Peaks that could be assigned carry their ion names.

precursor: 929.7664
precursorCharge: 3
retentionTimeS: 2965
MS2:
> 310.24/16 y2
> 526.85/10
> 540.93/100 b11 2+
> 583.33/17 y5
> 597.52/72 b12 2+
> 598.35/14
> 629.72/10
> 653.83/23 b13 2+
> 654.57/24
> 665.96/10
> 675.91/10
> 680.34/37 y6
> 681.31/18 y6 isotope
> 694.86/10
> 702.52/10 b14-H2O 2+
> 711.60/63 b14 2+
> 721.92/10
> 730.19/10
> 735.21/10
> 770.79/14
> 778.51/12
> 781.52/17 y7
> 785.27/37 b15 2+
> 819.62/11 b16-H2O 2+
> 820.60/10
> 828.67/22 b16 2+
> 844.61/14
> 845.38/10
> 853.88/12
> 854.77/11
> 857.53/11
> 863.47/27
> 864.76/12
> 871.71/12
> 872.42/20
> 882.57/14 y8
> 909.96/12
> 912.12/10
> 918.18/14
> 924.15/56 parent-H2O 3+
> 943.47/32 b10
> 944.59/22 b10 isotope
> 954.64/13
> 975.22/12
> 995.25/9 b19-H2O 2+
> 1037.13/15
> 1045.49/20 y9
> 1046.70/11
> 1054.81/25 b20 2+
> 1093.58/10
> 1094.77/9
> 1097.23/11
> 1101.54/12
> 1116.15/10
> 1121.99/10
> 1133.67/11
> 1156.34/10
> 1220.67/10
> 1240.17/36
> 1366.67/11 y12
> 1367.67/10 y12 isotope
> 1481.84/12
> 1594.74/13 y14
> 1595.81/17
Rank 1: GADRASGDNVHIIDFSSYTTPGTDYK (very high, 99%)
PTMs: none
Formula: C120H179N33O44
Precursor mass error: -0.4 ppm
Share of listed intensity explained: 55%
Bond coverage: 13 of 25
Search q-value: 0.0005
Organism: Ruminiclostridium cellulolyticum
Measured neutral mass: 2786.277 Da

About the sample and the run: Conditions of this sample: organism: Ruminiclostridium cellulolyticum + Desulfovibrio vulgaris + Methanospirillum hungatei + Methanosaeta concilii; strain: H10 + Hildenborough + JF-1 + GP6; material: cells (quad-culture cell pellet); medium: modified VM medium with 10 g/L cellulose. The protease here was trypsin. Instrument: LTQ Orbitrap Elite (fragmentation by HCD). Low-resolution MS/MS; allow 0.5 m/z on fragment masses.